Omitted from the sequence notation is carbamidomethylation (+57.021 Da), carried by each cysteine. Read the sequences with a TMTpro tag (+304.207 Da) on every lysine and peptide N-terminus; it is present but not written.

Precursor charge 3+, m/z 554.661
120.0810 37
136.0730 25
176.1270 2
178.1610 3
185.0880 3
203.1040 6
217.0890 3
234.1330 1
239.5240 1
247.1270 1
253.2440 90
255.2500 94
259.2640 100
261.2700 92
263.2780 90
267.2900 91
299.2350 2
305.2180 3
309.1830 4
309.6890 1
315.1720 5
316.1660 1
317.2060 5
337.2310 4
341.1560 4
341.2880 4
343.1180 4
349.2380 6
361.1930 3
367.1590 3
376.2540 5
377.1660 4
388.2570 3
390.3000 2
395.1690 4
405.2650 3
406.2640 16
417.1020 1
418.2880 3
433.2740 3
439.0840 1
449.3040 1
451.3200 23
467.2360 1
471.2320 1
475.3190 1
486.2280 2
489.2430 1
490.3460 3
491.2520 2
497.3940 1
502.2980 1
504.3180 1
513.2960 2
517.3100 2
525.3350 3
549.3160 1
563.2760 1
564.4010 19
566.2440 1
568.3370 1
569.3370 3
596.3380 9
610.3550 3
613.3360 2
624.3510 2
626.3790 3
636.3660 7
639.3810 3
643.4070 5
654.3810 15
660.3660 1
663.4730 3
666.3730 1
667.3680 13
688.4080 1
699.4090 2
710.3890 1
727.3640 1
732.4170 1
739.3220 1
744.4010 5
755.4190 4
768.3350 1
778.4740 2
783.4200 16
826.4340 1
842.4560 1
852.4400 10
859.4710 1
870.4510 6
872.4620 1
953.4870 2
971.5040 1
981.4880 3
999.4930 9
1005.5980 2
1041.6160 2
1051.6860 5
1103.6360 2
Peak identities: 451.32 -> y1 +K, 564.40 -> y2 +L, 663.47 -> y3 +V, 406.26 -> b1 +T, 654.38 -> b3 +FT, 783.42 -> b4 +E, 870.45 -> b5 +S, 999.49 -> b6 +E, 636.37 -> b3-H2O, 852.44 -> b5-H2O, 981.49 -> b6-H2O, 525.34 -> a2, 626.38 -> a3, 842.46 -> a5, 971.50 -> a6, 120.08 -> F immonium
Peptide: TFTESEVLK
Estimated confidence: very high, 99%
PTMs: only the fixed ones
Molecular formula: C63[13C]14H126N12[15N]4O23
Calculated monoisotopic mass: 1660.9533 Da
Share of listed intensity explained: 18%
Cleavages seen: 7 of 8
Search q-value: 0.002
Protein's organism: Cricetulus griseus
Measured neutral mass: 1660.961 Da

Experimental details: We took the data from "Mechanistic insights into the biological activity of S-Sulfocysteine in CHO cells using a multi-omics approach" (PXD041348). The sample was obtained from Cricetulus griseus. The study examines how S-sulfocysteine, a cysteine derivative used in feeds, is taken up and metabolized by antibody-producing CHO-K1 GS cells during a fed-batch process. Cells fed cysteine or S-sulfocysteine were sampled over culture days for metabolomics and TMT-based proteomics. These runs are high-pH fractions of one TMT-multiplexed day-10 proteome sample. Conditions of this sample: run type: fraction series; strain: CHO-K1 GS; material: cells; extract: tryptic peptides, high pH reversed-phase fraction; fraction: fraction 2. The proteins were cleaved with trypsin. Measured on timsTOF Pro.